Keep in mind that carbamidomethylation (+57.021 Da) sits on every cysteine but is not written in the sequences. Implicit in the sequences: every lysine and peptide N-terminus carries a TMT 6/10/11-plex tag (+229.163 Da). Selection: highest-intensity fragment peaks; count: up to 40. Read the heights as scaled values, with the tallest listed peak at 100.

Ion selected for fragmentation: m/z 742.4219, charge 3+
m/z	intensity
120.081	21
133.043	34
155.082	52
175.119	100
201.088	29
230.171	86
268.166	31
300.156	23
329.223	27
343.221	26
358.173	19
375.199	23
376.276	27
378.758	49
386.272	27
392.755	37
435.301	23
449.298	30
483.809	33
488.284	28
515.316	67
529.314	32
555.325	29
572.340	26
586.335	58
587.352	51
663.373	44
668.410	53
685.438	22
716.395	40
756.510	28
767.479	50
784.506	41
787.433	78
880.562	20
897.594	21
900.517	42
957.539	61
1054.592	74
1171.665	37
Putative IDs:
1. RWLVLCNPGLAEVIAER (99%)
Calculated mass: 2224.2353 Da
Bond coverage: 14 of 16
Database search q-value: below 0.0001
Measured neutral mass: 2224.244 Da
Annotation:
  133.043 imm(C(cam))
  155.082 internal PG
  175.119 y1
  201.088 internal AE
  230.171 intact tag
  268.166 internal PGL
  300.156 internal AEV
  343.221 b3 2+
  358.173 y3-NH3
  375.199 y3
  386.272 b1
  392.755 b4 2+
  449.298 b5 2+
  488.284 y4
  529.314 b6 2+
  555.325 b2-NH3
  586.335 b7 2+
  587.352 y5
  663.373 b9 2+
  668.410 b3-NH3
  685.438 b3
  716.395 y6
  756.510 a4
  767.479 b4-NH3
  784.506 b4
  787.433 y7
  880.562 b5-NH3
  897.594 b5
  900.517 y8
  957.539 y9
  1054.592 y10
  1171.665 b7

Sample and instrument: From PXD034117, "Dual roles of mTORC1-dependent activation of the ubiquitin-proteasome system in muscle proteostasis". The specimen is from Mus musculus. The sample: material: skeletal muscle. Protease for the digest: trypsin. The spectra were recorded on Q Exactive HF.